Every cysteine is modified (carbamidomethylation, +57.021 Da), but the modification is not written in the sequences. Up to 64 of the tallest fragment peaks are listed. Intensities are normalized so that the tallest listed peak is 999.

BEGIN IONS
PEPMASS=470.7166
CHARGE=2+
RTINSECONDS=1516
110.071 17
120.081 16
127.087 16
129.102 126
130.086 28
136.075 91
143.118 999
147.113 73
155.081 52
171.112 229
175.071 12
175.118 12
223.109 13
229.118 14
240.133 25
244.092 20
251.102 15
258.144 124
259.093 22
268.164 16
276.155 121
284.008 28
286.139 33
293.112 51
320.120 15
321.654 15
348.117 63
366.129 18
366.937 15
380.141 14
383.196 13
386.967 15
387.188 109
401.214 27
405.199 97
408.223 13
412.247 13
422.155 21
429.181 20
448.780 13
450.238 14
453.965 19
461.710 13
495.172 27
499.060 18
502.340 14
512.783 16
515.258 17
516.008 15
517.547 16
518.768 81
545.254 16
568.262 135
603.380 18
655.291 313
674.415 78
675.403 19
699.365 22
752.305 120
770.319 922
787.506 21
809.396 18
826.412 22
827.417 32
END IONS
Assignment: GLDSYEEK
P(correct): 99%
Lower-ranked matches: none found
Modifications: none
Chemical formula: C40H61N9O17
Monoisotopic mass: 939.4185 Da
Share of listed intensity explained: 82%
Cleavages seen: 6 of 7
Protein match: Centrosomal AT-AC splicing factor (CENATAC, Q86UT8)
Location: 136-143
Taxon: Homo sapiens
Peaks accounted for:
m/z 129.102: y1-18
m/z 130.086: y1-17
m/z 136.075: immonium Y
m/z 143.118: a2
m/z 147.113: y1
m/z 171.112: b2
m/z 223.109: int SY-28
m/z 229.118: int LD
m/z 251.102: int SY
m/z 258.144: a3
m/z 259.093: int EE
m/z 276.155: y2
m/z 286.139: b3
m/z 293.112: int YE
m/z 348.117: int DSY-18
m/z 366.129: int DSY
m/z 387.188: y3-18
m/z 405.199: y3
m/z 422.155: int YEE
m/z 461.710: p-18^2
m/z 495.172: int DSYE
m/z 568.262: y4
m/z 655.291: y5
m/z 752.305: y6-18
m/z 770.319: y6

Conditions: Source organism: Homo sapiens. The enzyme used for digestion was trypsin. The experiment used HCD for fragmentation.